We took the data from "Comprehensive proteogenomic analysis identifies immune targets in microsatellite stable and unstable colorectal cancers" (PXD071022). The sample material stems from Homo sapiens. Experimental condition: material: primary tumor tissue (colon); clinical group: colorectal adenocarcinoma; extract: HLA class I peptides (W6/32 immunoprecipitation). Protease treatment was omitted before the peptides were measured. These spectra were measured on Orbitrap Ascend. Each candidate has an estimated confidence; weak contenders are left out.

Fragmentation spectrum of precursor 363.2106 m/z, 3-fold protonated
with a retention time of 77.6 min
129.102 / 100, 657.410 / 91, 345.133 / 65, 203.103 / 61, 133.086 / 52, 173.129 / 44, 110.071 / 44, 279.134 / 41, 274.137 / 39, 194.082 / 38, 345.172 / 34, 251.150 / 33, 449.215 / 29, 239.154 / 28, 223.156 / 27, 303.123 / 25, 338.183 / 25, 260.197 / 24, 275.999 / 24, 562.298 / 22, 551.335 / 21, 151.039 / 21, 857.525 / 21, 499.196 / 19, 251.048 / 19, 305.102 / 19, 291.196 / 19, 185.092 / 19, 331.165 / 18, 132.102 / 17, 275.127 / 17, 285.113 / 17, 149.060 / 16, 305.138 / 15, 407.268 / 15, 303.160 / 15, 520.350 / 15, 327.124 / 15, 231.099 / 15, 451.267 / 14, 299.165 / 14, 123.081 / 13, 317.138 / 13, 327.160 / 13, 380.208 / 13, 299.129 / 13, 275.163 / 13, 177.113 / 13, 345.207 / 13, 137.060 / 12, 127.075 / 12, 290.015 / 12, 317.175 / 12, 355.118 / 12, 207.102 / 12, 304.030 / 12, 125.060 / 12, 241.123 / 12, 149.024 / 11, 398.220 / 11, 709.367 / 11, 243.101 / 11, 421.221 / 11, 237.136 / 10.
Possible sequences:
1. TETVHIFKL - high, 99%
Elemental formula: C51H82N12O14
Calculated monoisotopic mass: 1086.6073 Da
Mass error: +2.4 ppm
Share of listed intensity explained: 24%
Bonds covered: 6 of 8
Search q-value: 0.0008
Order taken from the database: T1-E2, T3-V4
Ion assignments:
129.102 / 100 unassigned, 657.410 / 91 y5, 345.133 / 65 unassigned, 203.103 / 61 a2, 133.086 / 52 unassigned, 173.129 / 44 unassigned, 110.071 / 44 immonium H, 279.134 / 41 unassigned, 274.137 / 39 unassigned, 194.082 / 38 unassigned, 345.172 / 34 unassigned, 251.150 / 33 unassigned, 449.215 / 29 unassigned, 239.154 / 28 unassigned, 223.156 / 27 unassigned, 303.123 / 25 unassigned, 338.183 / 25 int. TVH, 260.197 / 24 y2, 275.999 / 24 unassigned, 562.298 / 22 unassigned, 551.335 / 21 unassigned, 151.039 / 21 unassigned, 857.525 / 21 y7, 499.196 / 19 unassigned, 251.048 / 19 unassigned, 305.102 / 19 unassigned, 291.196 / 19 unassigned, 185.092 / 19 unassigned, 331.165 / 18 unassigned, 132.102 / 17 y1, 275.127 / 17 unassigned, 285.113 / 17 unassigned, 149.060 / 16 unassigned, 305.138 / 15 unassigned, 407.268 / 15 y3, 303.160 / 15 unassigned, 520.350 / 15 y4, 327.124 / 15 unassigned, 231.099 / 15 b2, 451.267 / 14 int. TVHI, 299.165 / 14 unassigned, 123.081 / 13 unassigned, 317.138 / 13 unassigned, 327.160 / 13 unassigned, 380.208 / 13 unassigned, 299.129 / 13 unassigned, 275.163 / 13 unassigned, 177.113 / 13 unassigned, 345.207 / 13 unassigned, 137.060 / 12 unassigned, 127.075 / 12 unassigned, 290.015 / 12 unassigned, 317.175 / 12 unassigned, 355.118 / 12 unassigned, 207.102 / 12 unassigned, 304.030 / 12 unassigned, 125.060 / 12 unassigned, 241.123 / 12 unassigned, 149.024 / 11 unassigned, 398.220 / 11 int. HIF, 709.367 / 11 unassigned, 243.101 / 11 unassigned, 421.221 / 11 unassigned, 237.136 / 10 unassigned.